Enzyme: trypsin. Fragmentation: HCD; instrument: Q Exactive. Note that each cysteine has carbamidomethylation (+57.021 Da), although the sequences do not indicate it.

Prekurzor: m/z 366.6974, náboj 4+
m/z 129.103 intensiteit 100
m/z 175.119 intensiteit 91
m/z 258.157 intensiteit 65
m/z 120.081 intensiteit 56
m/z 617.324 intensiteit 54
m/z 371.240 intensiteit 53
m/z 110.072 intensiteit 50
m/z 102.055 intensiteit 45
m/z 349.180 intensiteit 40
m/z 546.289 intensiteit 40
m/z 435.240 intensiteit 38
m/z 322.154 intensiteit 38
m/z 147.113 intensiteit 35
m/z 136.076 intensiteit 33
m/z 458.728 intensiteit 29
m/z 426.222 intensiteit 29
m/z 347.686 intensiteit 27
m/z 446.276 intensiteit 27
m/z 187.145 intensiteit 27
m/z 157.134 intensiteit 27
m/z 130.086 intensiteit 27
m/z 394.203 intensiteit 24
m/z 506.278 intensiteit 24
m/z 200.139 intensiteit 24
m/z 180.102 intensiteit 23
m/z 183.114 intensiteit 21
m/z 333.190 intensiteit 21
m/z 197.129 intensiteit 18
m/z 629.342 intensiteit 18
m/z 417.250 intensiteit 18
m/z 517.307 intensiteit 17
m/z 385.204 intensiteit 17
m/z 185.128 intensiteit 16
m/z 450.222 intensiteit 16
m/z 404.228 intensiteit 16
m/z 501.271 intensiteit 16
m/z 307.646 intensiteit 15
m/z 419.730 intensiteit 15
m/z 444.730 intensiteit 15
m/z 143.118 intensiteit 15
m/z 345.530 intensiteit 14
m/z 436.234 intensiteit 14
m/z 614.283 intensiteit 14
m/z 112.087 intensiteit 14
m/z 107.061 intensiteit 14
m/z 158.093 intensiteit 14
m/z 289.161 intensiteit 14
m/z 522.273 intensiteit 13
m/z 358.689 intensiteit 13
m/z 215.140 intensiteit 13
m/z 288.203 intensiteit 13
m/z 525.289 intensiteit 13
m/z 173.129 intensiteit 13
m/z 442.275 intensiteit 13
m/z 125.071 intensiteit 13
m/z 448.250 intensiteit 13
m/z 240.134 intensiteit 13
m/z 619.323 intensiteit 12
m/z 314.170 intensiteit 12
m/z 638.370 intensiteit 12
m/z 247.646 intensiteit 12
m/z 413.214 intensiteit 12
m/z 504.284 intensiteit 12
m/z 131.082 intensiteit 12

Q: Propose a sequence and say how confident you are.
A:
#1 KNRETASELLM(+15.99)R 0.99

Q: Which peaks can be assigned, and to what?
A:
mz,ion
175.119,y_1
322.154,y_2
435.240,y_3
629.342,b_5
394.203,b_7 2+
458.728,b_8 2+
158.093,y_1-NH3
258.157,y_2-CH4SO
371.240,y_3-CH4SO
385.204,b_7-H2O 2+
450.222,b_8-NH3 2+
102.055,immonium E
112.087,immonium R-NH3

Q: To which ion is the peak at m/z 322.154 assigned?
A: m/z 322.154, ion y_2, the last 2 residues (MR), charge 1+.

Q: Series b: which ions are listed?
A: b5, b7 and b8.

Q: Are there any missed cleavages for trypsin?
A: 2, namely after K1 and R3.